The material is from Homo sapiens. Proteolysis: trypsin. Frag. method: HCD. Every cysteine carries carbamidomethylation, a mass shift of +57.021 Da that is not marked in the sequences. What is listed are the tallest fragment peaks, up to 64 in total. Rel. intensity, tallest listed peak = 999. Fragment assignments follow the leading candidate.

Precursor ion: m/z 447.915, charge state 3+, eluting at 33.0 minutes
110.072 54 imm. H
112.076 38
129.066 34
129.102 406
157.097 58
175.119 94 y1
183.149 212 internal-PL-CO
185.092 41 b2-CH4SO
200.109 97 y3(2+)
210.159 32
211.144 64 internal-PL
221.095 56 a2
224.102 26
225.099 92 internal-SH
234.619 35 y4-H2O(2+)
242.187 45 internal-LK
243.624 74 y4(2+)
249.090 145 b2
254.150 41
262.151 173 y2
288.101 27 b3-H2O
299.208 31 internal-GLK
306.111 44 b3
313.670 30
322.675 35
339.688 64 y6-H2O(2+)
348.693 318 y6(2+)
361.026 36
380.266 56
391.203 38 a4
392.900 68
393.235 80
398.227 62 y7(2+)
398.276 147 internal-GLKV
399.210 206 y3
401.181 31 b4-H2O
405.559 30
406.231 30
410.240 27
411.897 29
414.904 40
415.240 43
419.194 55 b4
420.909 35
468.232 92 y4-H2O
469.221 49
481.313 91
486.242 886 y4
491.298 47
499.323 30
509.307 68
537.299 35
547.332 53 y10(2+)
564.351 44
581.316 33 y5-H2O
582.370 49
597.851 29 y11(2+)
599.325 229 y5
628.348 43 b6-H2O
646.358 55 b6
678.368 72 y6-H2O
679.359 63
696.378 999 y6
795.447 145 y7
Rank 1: M(+15.99)TGLKVPLSHSR [secure, 99%]
Modified residues: oxidation on M1 | Theoretical neutral mass: 1340.7235 Da | Explained intensity: 75% | Source protein: Cathepsin K (CTSK, P43235) | Protein positions: 90-101 | Organism: Homo sapiens